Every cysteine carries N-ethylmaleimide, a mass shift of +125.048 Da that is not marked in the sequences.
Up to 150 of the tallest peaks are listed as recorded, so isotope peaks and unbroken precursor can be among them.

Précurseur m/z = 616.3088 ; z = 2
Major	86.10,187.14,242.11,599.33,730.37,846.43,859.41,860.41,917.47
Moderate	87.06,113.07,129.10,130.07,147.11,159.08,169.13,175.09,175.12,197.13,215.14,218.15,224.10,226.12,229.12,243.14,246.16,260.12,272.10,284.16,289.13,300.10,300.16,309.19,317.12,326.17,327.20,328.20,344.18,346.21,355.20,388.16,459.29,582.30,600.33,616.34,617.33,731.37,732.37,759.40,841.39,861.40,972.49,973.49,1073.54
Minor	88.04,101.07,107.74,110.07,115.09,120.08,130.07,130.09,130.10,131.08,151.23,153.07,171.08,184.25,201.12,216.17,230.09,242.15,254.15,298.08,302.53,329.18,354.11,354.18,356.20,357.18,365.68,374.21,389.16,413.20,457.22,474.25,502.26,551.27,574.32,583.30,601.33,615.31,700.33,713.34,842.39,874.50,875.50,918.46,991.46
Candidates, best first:
1) ASTIEMPQQAR [0.99]
Mods: none; Monoisotopic mass: 1230.6027 Da; Cleavages seen: 8 of 10; Protein match: Phospholamban (Pln, P61016); Location: 15-25; Taxon: Rattus norvegicus; Precursor neutral mass: 1230.603 Da
Marked peaks: 86.10: Imm-L/I; 101.07: Imm-Q; 131.08: a2; 159.08: b2; 175.12: y1; 187.14: internal-TI-CO; 197.13: internal-TI-H2O; 215.14: internal-TI; 226.12: internal-PQ; 242.11: b3-H2O; 243.14: internal-IE; 246.16: y2; 260.12: b3; 300.16: y5^2+; 326.17: internal-TIE-H2O; 344.18: internal-TIE; 354.18: internal-PQQ; 355.20: b4-H2O; 356.20: y3-H2O; 365.68: y6^2+; 374.21: y3; 582.30: y5-NH3; 583.30: y5-NH3 isotope; 599.33: y5; 600.33: y5 isotope; 601.33: y5 2nd isotope; 713.34: y6-NH3; 730.37: y6; 731.37: y6 isotope; 732.37: y6 2nd isotope; 859.41: y7; 860.41: y7 isotope; 972.49: y8; 973.49: y8 isotope; 1073.54: y9

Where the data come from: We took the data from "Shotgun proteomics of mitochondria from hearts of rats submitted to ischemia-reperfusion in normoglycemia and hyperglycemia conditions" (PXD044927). The biological material was derived from Rattus norvegicus. Recorded for this sample: material: cardiac mitochondria; treatment: ex vivo ischemia-reperfusion; medium: hyperglycemic Krebs-Henseleit buffer. The peptides result from digestion with trypsin. What were the spectra measured on? Q Exactive HF.